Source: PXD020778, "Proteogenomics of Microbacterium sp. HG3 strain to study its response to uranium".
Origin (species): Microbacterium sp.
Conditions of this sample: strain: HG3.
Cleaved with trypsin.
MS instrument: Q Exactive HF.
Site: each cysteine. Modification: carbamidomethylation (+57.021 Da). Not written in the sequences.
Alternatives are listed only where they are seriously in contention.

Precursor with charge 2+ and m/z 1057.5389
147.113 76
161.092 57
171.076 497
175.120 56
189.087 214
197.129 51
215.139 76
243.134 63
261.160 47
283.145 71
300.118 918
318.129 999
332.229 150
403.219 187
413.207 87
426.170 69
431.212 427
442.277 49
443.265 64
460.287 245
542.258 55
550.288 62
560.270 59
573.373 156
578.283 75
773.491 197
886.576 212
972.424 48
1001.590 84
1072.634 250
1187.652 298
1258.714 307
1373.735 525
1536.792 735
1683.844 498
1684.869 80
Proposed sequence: STEIFYDADADLSLIQGKK, 99%
Mods: none
Elemental formula: C94H148N22O33
Precursor mass error: +2.5 ppm
Matched intensity: 95%
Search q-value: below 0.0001
Protein match: Ketol-acid reductoisomerase (ilvC, A0ACD4B1R5)
Order not shown by the fragments: S1-T2, S13-L14, G17-K18
Interpreted peaks: 147.11 -> y1 +K, 332.23 -> y3 +GK, 460.29 -> y4 +Q, 573.37 -> y5 +I, 773.49 -> y7 +SL, 886.58 -> y8 +L, 1001.59 -> y9 +D, 1072.63 -> y10 +A, 1187.65 -> y11 +D, 1258.71 -> y12 +A, 1373.74 -> y13 +D, 1536.79 -> y14 +Y, 1683.84 -> y15 +F, 189.09 -> b2 +ST, 318.13 -> b3 +E, 431.21 -> b4 +I, 578.28 -> b5 +F, 442.28 -> y4-H2O, 443.27 -> y4-NH3, 171.08 -> b2-H2O, 300.12 -> b3-H2O, 413.21 -> b4-H2O, 560.27 -> b5-H2O, 161.09 -> a2, 403.22 -> a4, 550.29 -> a5, 215.14 -> internal EI-CO, 243.13 -> internal EI, 261.16 -> internal IF